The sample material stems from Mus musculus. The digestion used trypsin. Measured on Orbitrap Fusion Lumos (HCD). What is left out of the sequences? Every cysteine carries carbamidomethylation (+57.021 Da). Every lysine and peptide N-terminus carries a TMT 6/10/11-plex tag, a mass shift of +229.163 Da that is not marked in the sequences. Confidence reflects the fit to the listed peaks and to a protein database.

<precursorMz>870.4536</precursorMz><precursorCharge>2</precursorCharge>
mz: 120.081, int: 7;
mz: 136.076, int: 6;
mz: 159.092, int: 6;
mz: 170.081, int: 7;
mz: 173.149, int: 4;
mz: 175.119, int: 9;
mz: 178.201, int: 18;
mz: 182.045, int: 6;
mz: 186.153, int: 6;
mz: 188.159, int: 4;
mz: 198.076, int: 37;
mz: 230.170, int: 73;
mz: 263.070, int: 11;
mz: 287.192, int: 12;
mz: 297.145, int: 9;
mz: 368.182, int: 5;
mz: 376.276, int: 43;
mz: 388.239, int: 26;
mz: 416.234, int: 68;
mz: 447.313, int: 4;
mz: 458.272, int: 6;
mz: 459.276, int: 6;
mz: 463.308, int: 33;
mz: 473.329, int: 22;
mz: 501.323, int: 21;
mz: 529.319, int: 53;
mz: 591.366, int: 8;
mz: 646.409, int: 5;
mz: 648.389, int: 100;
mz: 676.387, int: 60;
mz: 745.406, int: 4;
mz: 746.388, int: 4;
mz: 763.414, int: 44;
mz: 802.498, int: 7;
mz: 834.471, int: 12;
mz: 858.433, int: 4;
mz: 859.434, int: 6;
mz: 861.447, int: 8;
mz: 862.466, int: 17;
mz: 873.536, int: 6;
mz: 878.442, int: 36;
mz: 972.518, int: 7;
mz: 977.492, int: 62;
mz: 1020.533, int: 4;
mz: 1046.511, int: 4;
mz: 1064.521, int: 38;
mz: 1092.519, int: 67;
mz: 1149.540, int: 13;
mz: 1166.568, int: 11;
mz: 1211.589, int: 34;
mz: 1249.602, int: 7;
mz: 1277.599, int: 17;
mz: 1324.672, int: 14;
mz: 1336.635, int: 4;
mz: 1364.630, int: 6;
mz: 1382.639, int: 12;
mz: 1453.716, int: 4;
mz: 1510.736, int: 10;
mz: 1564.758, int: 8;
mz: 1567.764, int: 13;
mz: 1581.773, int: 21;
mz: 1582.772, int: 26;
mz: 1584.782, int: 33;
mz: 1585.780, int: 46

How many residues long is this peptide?
Length: 11 residues.

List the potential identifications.
GELFWDDGQSK, probability 0.99

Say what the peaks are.
- 120.081: immonium F
- 159.092: immonium W
- 230.170: intact tag
- 287.192: b1
- 376.276: y1
- 388.239: a2
- 416.234: b2
- 463.308: y2
- 501.323: a3
- 529.319: b3
- 591.366: y3
- 648.389: y4
- 676.387: b4
- 745.406: y5-H2O
- 746.388: y5-NH3
- 763.414: y5
- 834.471: a5
- 861.447: precursor-H2O 2+
- 862.466: b5
- 878.442: y6
- 977.492: b6
- 1046.511: y7-H2O
- 1064.521: y7
- 1092.519: b7
- 1149.540: b8
- 1211.589: y8
- 1249.602: a9
- 1277.599: b9
- 1324.672: y9
- 1336.635: a10
- 1364.630: b10
- 1453.716: y10

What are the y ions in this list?
y1, y2, y3, y4, y5, y6, y7, y8, y9 and y10.

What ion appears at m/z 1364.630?
The signal at m/z 1364.630 corresponds to b10, namely the first 10 residues (GELFWDDGQS), charge 1+.

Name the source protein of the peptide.
Sucrase-isomaltase, intestinal (Mgam, A0A571BF69), residues 1721 to 1731.

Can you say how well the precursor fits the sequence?
Since the calculated m/z is 870.4539, the error works out to -0.3 ppm.